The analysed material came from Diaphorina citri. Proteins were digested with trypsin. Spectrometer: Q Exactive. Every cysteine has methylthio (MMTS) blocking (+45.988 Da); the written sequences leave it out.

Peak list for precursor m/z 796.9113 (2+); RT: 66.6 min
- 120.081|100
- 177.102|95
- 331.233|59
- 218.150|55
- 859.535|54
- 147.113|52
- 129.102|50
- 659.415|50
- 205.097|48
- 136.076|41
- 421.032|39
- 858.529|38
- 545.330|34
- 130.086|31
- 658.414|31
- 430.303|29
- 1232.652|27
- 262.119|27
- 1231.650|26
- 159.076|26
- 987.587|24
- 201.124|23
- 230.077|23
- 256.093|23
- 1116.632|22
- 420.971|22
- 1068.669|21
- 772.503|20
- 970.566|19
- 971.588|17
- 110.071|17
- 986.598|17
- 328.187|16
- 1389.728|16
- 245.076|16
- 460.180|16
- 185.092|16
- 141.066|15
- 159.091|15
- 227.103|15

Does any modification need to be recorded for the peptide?
None.

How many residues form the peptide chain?
Length: 15 residues.

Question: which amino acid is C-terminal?
K (lysine).

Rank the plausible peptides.
GFGTDEQSIIDVLAK, probability 0.99

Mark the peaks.
- 120.081: immonium F
- 129.102: y1-H2O
- 130.086: y1-NH3
- 141.066: GT-H2O internal
- 147.113: y1
- 159.076: GT internal
- 177.102: a2
- 201.124: y2-NH3
- 205.097: b2
- 218.150: y2
- 245.076: DE internal
- 262.119: b3
- 328.187: IDV internal
- 331.233: y3
- 430.303: y4
- 460.180: b5-H2O
- 545.330: y5
- 658.414: y6
- 858.529: y8

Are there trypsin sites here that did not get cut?
Missed cleavages: none.

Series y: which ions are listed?
y1, y2, y3, y4, y5, y6 and y8.

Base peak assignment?
Identity of m/z 120.081: immonium F - the immonium ion of phenylalanine.

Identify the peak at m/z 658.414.
m/z 658.414 represents y6, namely the last 6 residues (IDVLAK), charge 1+.